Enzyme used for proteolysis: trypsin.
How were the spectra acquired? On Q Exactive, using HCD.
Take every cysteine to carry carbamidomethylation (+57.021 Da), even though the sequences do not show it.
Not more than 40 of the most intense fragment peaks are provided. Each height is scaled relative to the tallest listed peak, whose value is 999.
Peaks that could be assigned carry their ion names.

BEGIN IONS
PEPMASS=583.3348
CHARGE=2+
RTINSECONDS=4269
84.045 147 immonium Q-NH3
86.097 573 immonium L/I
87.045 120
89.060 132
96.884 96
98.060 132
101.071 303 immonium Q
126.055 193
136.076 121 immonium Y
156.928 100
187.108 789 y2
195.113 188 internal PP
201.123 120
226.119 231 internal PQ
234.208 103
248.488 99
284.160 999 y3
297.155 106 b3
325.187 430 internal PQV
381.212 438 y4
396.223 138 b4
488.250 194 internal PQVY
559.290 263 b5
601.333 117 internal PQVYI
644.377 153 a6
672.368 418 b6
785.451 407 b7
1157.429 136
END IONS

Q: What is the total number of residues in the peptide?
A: 11 residues long.

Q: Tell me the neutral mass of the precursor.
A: 1164.655 Da, calculated as (m/z − 1.00728) × 2.

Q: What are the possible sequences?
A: APQVYILPPPA
Confidence in the match: 99%
Close rivals: nothing close